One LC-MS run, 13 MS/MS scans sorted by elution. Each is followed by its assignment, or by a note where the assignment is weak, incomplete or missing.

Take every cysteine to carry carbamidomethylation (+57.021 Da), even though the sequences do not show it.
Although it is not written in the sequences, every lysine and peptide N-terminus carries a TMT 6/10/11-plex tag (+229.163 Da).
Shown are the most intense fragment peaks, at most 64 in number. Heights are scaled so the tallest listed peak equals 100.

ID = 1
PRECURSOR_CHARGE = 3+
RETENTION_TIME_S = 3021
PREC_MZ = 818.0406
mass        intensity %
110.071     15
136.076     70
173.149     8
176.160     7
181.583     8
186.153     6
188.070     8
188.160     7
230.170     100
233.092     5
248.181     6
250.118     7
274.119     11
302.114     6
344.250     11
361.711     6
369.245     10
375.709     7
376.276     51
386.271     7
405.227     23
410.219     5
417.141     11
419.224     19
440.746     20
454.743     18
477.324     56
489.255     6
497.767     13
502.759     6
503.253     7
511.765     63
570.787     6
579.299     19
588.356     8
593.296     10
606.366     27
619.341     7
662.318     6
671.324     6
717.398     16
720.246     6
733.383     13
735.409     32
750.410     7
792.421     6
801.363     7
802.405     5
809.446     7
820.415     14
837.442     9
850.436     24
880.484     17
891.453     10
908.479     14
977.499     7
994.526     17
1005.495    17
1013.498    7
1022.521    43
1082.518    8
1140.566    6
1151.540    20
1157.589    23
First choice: RYSNSANYSS(ph)YDEETK, likely or RYSNSANYS(ph)SYDEETK, long shot
Marked peaks (top candidate):
230.170  cleaved tag
136.076  Imm-Y
511.765  b7^2+
477.324  y2
376.276  y1
1022.521  b7
735.409  y4
606.366  y3
850.436  y5
419.224  b5^2+
454.743  b6^2+
994.526  a7
880.484  a6
1005.495  b7-NH3
717.398  y4-H2O
820.415  b5-NH3
908.479  b6
733.383  b4-NH3
891.453  b6-NH3
593.296  b8^2+
837.442  b5
588.356  y3-H2O
1082.518  y7-H3PO4
386.271  b1
809.446  a5
503.253  b7-NH3^2+
619.341  b3-NH3
750.410  b4
1013.498  y6
375.709  b4^2+
502.759  b7-H2O^2+
671.324  b10-H3PO4^2+
410.219  b5-H2O^2+

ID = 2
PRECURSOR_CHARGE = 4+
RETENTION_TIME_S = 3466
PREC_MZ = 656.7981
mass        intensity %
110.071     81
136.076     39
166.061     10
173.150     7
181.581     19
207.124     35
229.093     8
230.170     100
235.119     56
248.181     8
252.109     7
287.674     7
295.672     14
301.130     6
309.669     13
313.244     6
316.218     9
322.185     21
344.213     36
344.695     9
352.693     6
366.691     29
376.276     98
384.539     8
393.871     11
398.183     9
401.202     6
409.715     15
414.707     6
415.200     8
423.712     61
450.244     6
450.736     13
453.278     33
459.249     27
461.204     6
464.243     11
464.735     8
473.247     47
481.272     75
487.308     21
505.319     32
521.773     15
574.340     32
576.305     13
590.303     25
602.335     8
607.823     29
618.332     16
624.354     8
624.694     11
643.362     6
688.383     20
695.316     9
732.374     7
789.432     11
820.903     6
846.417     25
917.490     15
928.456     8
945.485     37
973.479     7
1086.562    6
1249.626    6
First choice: NHHNNVPHYIS(ph)DTNS(ph)EK, likely or NHHNNVPHY(ph)ISDTNS(ph)EK, long shot
Marked peaks (top candidate):
230.170  cleaved tag
376.276  y1
110.071  Imm-H
481.272  b2
423.712  b5^2+
235.119  internal PH
473.247  b6^2+
136.076  Imm-Y
945.485  b6
344.213  b1
207.124  internal PH-CO
453.278  a2
574.340  y3-H3PO4
505.319  y2
366.691  b4^2+
590.303  b8^2+
846.417  b5
487.308  y2-H2O
688.383  y4-H3PO4
618.332  b3
521.773  b7^2+
917.490  a6
309.669  b3^2+
789.432  y5-H3PO4
393.871  b8^3+
464.243  b2-NH3
344.695  y4-H3PO4^2+
398.183  internal PHY
316.218  a1
464.735  b6-NH3^2+
415.200  b5-NH3^2+
928.456  b6-NH3
229.093  internal NN
732.374  b4
287.674  y3-H3PO4^2+
252.109  internal HN
414.707  b5-H2O^2+
301.130  internal HY

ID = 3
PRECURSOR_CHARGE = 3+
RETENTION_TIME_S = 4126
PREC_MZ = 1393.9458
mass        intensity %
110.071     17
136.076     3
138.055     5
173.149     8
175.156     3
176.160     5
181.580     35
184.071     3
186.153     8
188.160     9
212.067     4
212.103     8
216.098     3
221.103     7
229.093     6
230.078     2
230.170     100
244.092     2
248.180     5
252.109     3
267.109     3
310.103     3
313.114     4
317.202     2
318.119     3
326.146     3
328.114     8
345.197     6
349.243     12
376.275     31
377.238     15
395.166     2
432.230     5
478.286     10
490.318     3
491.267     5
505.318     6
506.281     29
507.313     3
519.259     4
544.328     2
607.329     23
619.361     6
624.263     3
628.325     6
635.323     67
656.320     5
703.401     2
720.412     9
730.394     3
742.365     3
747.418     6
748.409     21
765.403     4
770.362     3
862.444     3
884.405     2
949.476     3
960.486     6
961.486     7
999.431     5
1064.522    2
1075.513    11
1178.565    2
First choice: FEEIPDDPNNSLDNTENSEHM(ox)NTNNNSDQNEK, very likely
Marked peaks:
230.170  cleaved tag
635.323  b3
376.275  y1
506.281  b2
607.329  a3
748.409  b4
110.071  Imm-H
377.238  b1
349.243  a1
1075.513  b7
478.286  a2
720.412  a4
328.114  internal PDD
212.103  internal PN
961.486  b6 isotope
747.418  y4
505.318  y2
619.361  y3
229.093  internal NN
960.486  b6
326.146  internal PNN
730.394  b4-H2O
949.476  y6
267.109  internal EH
862.444  y5
216.098  internal NT
230.078  internal DN
244.092  internal EN

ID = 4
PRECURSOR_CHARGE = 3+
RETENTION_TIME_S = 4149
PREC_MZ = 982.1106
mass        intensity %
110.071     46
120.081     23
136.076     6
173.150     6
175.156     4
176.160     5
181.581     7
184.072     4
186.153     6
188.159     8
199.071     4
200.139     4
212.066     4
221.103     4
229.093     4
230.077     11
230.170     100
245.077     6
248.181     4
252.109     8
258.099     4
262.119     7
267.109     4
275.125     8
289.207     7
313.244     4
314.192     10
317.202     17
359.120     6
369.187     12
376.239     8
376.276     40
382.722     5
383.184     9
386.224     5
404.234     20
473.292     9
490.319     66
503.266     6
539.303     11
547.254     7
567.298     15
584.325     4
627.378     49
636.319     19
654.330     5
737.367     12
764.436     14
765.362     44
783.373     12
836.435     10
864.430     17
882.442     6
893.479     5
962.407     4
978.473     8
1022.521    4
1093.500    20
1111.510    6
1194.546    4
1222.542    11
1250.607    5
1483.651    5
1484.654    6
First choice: SSYS(ph)EVNDEFNINNEEHHNK, near certain
Marked peaks:
230.170  cleaved tag
490.319  y2
627.378  y3
110.071  Imm-H
765.362  b5-H3PO4
376.276  y1
120.081  Imm-F
1093.500  b8-H3PO4
404.234  b2
636.319  b4-H3PO4
317.202  b1
864.430  b6-H3PO4
567.298  b3
764.436  y4
539.303  a3
1222.542  b9-H3PO4
230.077  internal ND
314.192  y3^2+
473.292  y2-NH3
252.109  internal HN
376.239  a2
978.473  b7-H3PO4
275.125  internal HH
289.207  a1
262.119  internal FN
359.120  internal NDE
136.076  Imm-Y
1484.654  b11-H3PO4 isotope
245.077  internal DE
382.722  y4^2+
893.479  y5
1483.651  b11-H3PO4
1250.607  y8
386.224  b2-H2O
267.109  internal EH
229.093  internal NN
962.407  b6
1022.521  y6

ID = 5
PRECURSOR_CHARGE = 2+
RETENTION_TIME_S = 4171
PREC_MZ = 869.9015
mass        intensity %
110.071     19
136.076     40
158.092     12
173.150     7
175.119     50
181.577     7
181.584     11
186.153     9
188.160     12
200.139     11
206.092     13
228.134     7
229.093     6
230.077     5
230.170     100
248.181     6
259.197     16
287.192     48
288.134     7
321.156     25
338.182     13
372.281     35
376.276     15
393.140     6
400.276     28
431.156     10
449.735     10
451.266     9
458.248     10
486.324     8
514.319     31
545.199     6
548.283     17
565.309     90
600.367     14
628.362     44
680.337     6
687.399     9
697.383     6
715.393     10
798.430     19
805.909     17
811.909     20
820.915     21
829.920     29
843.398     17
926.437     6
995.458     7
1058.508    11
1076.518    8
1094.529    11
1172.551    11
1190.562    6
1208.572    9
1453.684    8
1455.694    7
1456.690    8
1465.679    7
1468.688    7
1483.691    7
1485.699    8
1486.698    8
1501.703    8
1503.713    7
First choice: GINNST(ph)YDNIYR, near certain
Marked peaks:
230.170  cleaved tag
565.309  y4
175.119  y1
287.192  b1
628.362  b4
136.076  Imm-Y
372.281  a2
514.319  b3
400.276  b2
321.156  y2-NH3
820.915  prec-H3PO4^2+
798.430  b6-H3PO4
548.283  y4-NH3
843.398  y6
259.197  a1
600.367  a4
338.182  y2
158.092  y1-NH3
200.139  internal IN-CO
715.393  b5
687.399  a5
451.266  y3
1076.518  b8-H3PO4
486.324  a3
228.134  internal IN
680.337  y5
926.437  y7-H3PO4
393.140  internal YDN
697.383  b5-H2O
1190.562  b9-H3PO4
229.093  internal NN
230.077  internal DN

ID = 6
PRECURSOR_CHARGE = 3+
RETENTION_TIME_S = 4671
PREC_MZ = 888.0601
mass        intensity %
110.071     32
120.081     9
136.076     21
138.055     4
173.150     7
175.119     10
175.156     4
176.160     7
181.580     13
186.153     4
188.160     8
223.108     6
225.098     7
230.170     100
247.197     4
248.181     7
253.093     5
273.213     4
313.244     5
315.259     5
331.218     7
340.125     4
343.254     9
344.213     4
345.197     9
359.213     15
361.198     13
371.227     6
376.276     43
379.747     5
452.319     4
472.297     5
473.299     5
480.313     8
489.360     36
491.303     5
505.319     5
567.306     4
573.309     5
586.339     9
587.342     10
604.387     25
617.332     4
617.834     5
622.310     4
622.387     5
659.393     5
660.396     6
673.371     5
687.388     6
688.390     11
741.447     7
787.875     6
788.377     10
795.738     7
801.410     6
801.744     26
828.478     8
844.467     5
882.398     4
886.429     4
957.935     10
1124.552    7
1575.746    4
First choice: M(ox)RLGFY(ph)SNEES(ph)DSHDIK, toss-up or M(ox)RLGFY(ph)S(ph)NEESDSHDIK, long shot or M(ox)RLGFYS(ph)NEES(ph)DSHDIK, long shot
Marked peaks (top candidate):
230.170  cleaved tag
376.276  y1
489.360  y2
110.071  Imm-H
604.387  y3
136.076  Imm-Y
120.081  Imm-F
828.478  y5
741.447  y4
371.227  y4^2+
340.125  internal DSH

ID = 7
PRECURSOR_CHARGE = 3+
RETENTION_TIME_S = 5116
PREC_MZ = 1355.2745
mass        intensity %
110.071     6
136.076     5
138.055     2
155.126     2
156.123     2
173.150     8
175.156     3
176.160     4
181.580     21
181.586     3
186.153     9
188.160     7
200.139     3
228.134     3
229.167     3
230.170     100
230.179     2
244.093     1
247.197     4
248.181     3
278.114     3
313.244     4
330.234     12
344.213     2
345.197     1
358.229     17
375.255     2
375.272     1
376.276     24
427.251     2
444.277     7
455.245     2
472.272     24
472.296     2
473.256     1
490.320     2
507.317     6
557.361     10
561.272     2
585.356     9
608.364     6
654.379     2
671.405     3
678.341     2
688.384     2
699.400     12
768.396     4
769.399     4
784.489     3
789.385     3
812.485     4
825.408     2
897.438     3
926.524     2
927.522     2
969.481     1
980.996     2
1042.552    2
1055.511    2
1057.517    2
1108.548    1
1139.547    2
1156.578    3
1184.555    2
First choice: QNINLNDDNTKDDASNYNY(ph)EESAECTMK, toss-up or QNINLNDDNTKDDASNY(ph)NYEESAECTMK, toss-up or QNINLNDDNTKDDAS(ph)NYNYEESAECTMK, long shot or QNINLNDDNT(ph)KDDASNYNYEESAECTMK, long shot
Marked peaks (top candidate):
230.170  cleaved tag
472.272  b2
376.276  y1
358.229  b1
699.400  b4
330.234  a1
557.361  a3
585.356  b3
444.277  a2
608.364  y3
507.317  y2
136.076  Imm-Y
812.485  b5
768.396  y4
671.405  a4
1156.578  b8
784.489  a5
897.438  y5
927.522  b6 isotope
926.524  b6
688.384  internal DNTK
1184.555  y8
1055.511  y7
1139.547  b8-NH3
455.245  b2-NH3

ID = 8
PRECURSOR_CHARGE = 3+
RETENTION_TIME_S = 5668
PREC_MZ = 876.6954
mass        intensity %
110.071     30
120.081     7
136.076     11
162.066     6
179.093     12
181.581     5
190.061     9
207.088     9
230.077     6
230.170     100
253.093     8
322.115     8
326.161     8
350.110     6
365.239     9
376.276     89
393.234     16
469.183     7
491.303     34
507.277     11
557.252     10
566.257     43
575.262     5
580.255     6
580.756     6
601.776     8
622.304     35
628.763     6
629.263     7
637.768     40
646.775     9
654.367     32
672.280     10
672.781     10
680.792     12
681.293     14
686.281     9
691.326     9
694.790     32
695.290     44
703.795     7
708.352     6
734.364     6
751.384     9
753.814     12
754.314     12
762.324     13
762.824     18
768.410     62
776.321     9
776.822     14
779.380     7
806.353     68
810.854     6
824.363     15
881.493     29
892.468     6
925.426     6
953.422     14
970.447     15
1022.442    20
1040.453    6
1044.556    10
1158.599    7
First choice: YNDS(ph)DFSHDNY(ph)INYDK, toss-up or YNDSDFS(ph)HDNY(ph)INYDK, long shot or YNDS(ph)DFS(ph)HDNYINYDK, long shot
Marked peaks (top candidate):
230.170  cleaved tag
376.276  y1
806.353  b5-H3PO4
768.410  y4
622.304  b3
491.303  y2
654.367  y3
110.071  Imm-H
881.493  y5
393.234  b1
953.422  b6-H3PO4
507.277  b2
136.076  Imm-Y
751.384  y4-NH3
691.326  b4-H3PO4
646.775  b9-H3PO4^2+
365.239  a1
253.093  internal HD
120.081  Imm-F
703.795  b10-H3PO4^2+
230.077  internal ND
1040.453  b7-H3PO4

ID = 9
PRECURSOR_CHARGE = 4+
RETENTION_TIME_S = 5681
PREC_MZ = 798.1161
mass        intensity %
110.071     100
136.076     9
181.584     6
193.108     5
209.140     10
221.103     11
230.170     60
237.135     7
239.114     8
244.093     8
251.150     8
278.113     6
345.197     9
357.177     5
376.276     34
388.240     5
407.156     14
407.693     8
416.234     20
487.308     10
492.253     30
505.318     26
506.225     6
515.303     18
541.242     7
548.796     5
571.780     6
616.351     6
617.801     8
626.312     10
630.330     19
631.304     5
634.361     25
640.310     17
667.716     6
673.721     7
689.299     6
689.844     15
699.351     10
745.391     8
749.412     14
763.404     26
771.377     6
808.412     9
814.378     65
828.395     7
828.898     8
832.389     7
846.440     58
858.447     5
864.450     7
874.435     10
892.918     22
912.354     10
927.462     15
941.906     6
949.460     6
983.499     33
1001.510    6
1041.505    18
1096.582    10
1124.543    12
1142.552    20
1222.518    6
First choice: GEVDS(ph)DINTHVYNEIIHT(ph)EEEK, near certain
Marked peaks:
110.071  Imm-H
814.378  b6-H3PO4
230.170  cleaved tag
846.440  y5-H3PO4
376.276  y1
983.499  y6-H3PO4
492.253  y6-H3PO4^2+
763.404  y4
505.318  y2
634.361  y3
892.918  b14-H3PO4^2+
1142.552  b9-H3PO4
416.234  b2
630.330  b4
515.303  b3
1041.505  b8-H3PO4
640.310  b10-H3PO4^2+
927.462  b7-H3PO4
689.844  b11-H3PO4^2+
407.156  internal YNE
221.103  internal TH-H2O
699.351  b5-H3PO4
209.140  internal HV-CO
487.308  a3
1096.582  y7-H3PO4
912.354  b6
808.412  y11-H3PO4^2+
136.076  Imm-Y
745.391  y4-H2O
828.898  b13-H3PO4^2+ isotope
251.150  internal IH
244.093  internal NE
239.114  internal TH
828.395  b13-H3PO4^2+
237.135  internal HV
541.242  y6^2+
278.113  internal YN
616.351  y3-H2O
949.460  b15-H3PO4^2+
771.377  b12-H3PO4^2+
1222.518  b9-H2O
689.299  b10^2+
941.906  b14^2+
506.225  internal VYNE
388.240  a2
548.796  y7-H3PO4^2+
357.177  internal NEI

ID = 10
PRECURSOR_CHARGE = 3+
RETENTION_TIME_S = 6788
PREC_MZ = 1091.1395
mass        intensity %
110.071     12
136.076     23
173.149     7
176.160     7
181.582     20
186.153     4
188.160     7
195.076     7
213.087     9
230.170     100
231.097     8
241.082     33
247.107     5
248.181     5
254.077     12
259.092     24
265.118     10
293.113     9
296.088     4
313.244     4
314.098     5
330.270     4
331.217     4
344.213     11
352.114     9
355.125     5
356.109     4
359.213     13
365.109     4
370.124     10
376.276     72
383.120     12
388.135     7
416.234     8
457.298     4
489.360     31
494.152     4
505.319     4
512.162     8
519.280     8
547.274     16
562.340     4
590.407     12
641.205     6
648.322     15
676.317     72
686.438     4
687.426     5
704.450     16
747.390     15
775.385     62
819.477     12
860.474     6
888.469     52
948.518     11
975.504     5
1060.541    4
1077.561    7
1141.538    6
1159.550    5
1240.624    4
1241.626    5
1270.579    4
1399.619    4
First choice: EGMEVLSS(ph)DEEEEEEYEEDNTLK, very likely
Marked peaks:
230.170  cleaved tag
376.276  y1
676.317  b4
775.385  b5
888.469  b6
241.082  internal EE-H2O
489.360  y2
259.092  internal EE
136.076  Imm-Y
547.274  b3
704.450  y4
747.390  a5
648.322  a4
359.213  b1
590.407  y3
819.477  y5
948.518  y6
344.213  y4-NH3^2+
370.124  internal EEE-H2O
265.118  internal EY-CO
293.113  internal EY
416.234  b2
519.280  a3
231.097  internal EE-CO
1077.561  y7
388.135  internal EEE
860.474  a6
975.504  b7
687.426  y4-NH3
1159.550  b9-H3PO4
1241.626  y8 isotope
1240.624  y8
686.438  y4-H2O
331.217  a1
1060.541  y7-NH3

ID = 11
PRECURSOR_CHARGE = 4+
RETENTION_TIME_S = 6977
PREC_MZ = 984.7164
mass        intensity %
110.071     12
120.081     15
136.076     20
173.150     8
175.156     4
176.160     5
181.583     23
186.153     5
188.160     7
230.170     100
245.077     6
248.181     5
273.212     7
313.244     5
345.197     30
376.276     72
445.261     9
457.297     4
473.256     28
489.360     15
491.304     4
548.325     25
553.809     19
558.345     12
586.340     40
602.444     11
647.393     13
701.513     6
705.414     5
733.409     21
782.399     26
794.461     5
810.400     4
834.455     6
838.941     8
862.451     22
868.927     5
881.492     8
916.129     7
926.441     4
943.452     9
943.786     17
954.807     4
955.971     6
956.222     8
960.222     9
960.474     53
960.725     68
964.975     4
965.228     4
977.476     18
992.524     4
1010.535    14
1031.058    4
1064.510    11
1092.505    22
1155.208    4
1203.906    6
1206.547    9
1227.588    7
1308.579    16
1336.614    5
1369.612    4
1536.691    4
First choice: DQIFEDDNYVS(ph)EREEFKQDESFVGDK, very likely
Marked peaks:
230.170  cleaved tag
376.276  y1
586.340  b3
345.197  b1
473.256  b2
548.325  y3
1092.505  b7
862.451  b5
733.409  b4
136.076  Imm-Y
977.476  b6
120.081  Imm-F
1010.535  y7
647.393  y4
558.345  a3
1064.510  a7
445.261  a2
1206.547  b8
960.222  prec-H3PO4^4+
881.492  y6
245.077  internal ED
834.455  a5
794.461  y5
705.414  a4
992.524  y7-H2O
491.304  y2
1155.208  y24^3+
1369.612  b9

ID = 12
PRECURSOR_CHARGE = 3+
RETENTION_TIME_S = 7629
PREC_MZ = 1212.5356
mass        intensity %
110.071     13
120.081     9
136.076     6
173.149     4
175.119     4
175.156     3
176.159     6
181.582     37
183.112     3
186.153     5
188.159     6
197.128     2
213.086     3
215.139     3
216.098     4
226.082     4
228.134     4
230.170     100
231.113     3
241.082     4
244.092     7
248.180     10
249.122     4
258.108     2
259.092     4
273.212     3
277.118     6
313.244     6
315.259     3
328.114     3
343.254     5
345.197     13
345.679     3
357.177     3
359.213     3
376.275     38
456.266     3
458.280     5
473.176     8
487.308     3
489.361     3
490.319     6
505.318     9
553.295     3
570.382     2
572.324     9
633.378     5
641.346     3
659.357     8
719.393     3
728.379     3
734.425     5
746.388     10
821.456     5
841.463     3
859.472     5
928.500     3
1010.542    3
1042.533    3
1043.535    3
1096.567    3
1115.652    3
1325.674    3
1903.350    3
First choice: DINSSIS(ph)NNS(ph)EEINEFEIDSSTSTQEK, likely or DINSSIS(ph)NNSEEINEFEIDS(ph)STSTQEK, long shot or DINSSIS(ph)NNSEEINEFEIDSS(ph)TSTQEK, long shot or DINSSISNNSEEINEFEIDS(ph)S(ph)TSTQEK, long shot
Marked peaks (top candidate):
230.170  cleaved tag
376.275  y1
345.197  b1
746.388  b5
572.324  b3
505.318  y2
120.081  Imm-F
659.357  b4
633.378  y3
458.280  b2
734.425  y4
821.456  y5
859.472  b6
1043.535  b8-H3PO4 isotope
357.177  internal EIN
841.463  b6-H2O
728.379  b5-H2O
1042.533  b8-H3PO4
641.346  b4-H2O
1096.567  y8
487.308  y2-H2O
928.500  b7-H3PO4

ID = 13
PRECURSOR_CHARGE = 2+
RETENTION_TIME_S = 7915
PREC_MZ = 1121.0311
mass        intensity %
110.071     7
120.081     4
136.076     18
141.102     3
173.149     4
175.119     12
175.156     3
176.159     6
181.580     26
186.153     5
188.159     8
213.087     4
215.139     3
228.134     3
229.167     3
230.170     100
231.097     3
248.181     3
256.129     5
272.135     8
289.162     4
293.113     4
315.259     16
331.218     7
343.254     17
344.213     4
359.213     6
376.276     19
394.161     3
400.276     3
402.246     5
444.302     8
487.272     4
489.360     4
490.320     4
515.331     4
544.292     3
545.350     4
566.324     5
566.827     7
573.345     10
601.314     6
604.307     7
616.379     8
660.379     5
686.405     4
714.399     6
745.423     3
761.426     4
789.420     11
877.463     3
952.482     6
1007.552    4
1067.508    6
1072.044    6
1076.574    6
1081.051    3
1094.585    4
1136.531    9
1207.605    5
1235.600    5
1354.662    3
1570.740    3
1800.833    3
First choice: LTESEYDS(ph)VYETLINR, near certain
Marked peaks:
230.170  cleaved tag
136.076  Imm-Y
343.254  b1
315.259  a1
175.119  y1
789.420  b5
573.345  b3
1136.531  b8-H3PO4
444.302  b2
272.135  y2-NH3
616.379  y5
1076.574  y9-H3PO4
1067.508  b7
1072.044  prec-H3PO4^2+
952.482  b6
1235.600  b9-H3PO4
402.246  y3
660.379  b4
761.426  a5
545.350  a3
289.162  y2
1007.552  y8
515.331  y4
394.161  internal YET
1800.833  y15-H3PO4
1570.740  y13-H3PO4
745.423  y6
1354.662  y11-H3PO4

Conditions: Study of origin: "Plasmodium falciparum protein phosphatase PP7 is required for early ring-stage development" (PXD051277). The material is from Plasmodium falciparum 3D7. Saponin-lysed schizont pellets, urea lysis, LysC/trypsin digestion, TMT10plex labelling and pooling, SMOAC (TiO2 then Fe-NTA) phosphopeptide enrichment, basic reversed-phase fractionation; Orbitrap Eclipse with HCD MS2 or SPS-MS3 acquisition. Protein digestion was performed with trypsin. The instrument in this experiment was Orbitrap Eclipse; ions were fragmented by HCD.